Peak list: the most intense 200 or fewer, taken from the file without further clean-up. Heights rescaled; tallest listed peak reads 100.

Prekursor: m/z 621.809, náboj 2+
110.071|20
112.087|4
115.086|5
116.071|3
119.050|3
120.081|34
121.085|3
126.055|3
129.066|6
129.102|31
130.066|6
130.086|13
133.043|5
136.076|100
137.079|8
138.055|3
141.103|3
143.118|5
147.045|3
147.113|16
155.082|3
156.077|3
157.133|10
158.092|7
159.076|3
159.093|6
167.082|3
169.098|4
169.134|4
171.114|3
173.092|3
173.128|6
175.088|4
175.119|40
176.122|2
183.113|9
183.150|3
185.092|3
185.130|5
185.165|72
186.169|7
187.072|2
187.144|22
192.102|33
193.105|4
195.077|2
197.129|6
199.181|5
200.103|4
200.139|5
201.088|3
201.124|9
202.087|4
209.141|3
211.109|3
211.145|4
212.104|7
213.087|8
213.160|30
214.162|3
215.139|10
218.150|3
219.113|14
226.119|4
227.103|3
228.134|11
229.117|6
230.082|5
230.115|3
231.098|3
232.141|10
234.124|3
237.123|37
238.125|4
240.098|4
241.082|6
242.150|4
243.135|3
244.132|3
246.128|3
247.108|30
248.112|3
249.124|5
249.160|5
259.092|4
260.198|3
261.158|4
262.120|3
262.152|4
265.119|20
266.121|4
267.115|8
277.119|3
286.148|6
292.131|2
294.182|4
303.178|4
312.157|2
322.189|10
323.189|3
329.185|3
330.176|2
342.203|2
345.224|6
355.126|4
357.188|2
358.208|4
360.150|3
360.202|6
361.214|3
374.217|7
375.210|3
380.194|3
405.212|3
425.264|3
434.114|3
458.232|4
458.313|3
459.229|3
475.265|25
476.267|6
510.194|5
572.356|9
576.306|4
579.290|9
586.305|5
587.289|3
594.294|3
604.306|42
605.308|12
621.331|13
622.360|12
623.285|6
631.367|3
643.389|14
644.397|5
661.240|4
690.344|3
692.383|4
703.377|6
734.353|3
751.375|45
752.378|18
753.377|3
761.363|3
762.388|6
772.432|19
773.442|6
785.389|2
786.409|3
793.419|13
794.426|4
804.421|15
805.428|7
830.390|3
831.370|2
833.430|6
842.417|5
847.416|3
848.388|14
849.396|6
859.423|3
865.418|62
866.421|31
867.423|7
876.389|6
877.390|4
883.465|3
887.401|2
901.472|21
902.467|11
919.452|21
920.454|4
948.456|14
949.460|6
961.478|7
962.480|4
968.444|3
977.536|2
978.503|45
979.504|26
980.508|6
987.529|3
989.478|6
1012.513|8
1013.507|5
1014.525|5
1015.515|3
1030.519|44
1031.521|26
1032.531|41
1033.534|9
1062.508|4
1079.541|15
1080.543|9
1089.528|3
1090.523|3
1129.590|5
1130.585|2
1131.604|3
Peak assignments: 112.087: Imm-R-NH3; 120.081: Imm-F; 121.085: Imm-F 13C; 136.076: Imm-Y; 137.079: Imm-Y 13C; 155.082: internal TA-H2O; 158.092: y1-NH3; 173.092: internal TA; 175.119: y1; 176.122: y1 13C; 187.144: internal TL-CO; 197.129: internal TL-H2O; 200.103: internal AQ; 200.139: internal LN-CO; 213.087: internal ET-H2O; 215.139: internal TL; 228.134: internal LN; 231.098: internal ET; 234.124: internal NF-CO; 237.123: a2; 238.125: a2 13C; 247.108: b2-H2O; 248.112: b2-H2O 13C; 249.124: internal FE-CO; 262.120: internal NF; 265.119: b2; 266.121: b2 13C; 277.119: internal FE; 303.178: y2; 329.185: internal TLN; 357.188: y3-NH3; 374.217: y3; 458.232: y4-NH3; 475.265: y4; 476.267: y4 13C; 604.306: y5; 605.308: y5 13C; 734.353: y6-NH3; 751.375: y6; 752.378: y6 13C; 753.377: y6 13C2; 848.388: y7-NH3; 849.396: y7-NH3 13C; 865.418: y7; 866.421: y7 13C; 867.423: y7 13C2; 961.478: y8-NH3; 962.480: y8-NH3 13C; 978.503: y8; 979.504: y8 13C; 980.508: y8 13C2; 1079.541: y9; 1080.543: y9 13C
Match: YTLNFETAQR - 0.99
Mods: none
Calculated monoisotopic mass: 1241.6041 Da
Protein: Versican core protein (VCAN, G1SHX8)
Taxon: Oryctolagus cuniculus
Precursor neutral mass: 1241.603 Da

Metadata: Sample origin: Oryctolagus cuniculus. Proteins were cut into peptides with trypsin. Acquisition instrument: Orbitrap Exploris 240.